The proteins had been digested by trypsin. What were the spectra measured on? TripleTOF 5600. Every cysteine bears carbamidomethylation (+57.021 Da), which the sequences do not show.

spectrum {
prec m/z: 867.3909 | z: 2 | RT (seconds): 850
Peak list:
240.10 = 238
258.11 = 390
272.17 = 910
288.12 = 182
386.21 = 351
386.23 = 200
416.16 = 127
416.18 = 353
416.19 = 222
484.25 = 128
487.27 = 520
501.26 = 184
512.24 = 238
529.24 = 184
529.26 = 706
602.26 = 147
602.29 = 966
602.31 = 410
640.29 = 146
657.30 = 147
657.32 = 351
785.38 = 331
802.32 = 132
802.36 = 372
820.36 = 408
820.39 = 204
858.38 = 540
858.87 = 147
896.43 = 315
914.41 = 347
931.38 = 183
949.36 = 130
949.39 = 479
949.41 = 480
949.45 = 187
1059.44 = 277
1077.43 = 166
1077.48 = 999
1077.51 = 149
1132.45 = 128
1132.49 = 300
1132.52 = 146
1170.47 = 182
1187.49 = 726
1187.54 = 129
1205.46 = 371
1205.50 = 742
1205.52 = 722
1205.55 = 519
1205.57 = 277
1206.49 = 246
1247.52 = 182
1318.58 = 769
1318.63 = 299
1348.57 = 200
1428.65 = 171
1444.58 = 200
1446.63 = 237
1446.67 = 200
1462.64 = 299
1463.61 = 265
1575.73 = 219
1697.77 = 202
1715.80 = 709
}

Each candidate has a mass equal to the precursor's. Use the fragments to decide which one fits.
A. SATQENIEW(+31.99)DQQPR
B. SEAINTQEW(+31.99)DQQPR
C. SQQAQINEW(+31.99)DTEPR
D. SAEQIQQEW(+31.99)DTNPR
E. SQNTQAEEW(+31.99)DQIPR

Which one? D, SAEQIQQEW(+31.99)DTNPR.

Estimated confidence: fairly confident
Identified fragments: y2 = 272.17, y3 = 386.21, y4 = 487.27, y5 = 602.29, y6 = 820.36, y7 = 949.39, y8 = 1077.48, y9 = 1205.52, y10 = 1318.58, y11 = 1446.67, y12 = 1575.73, b3 = 288.12, b4 = 416.18, b5 = 529.26, b6 = 657.32, b7 = 785.38, b8 = 914.41, b9 = 1132.49, b10 = 1247.52, b11 = 1348.57, b12 = 1462.64, y6-H2O = 802.36, y7-H2O = 931.38, y8-H2O = 1059.44, y9-H2O = 1187.49, y11-H2O = 1428.65, b5-NH3 = 512.24, b6-NH3 = 640.29, b8-H2O = 896.43, b12-H2O = 1444.58, a5 = 501.26, precursor-H2O(2+) = 858.38, precursor-NH3(2+) = 858.87, int. EQ-H2O = 240.10, int. EQ = 258.11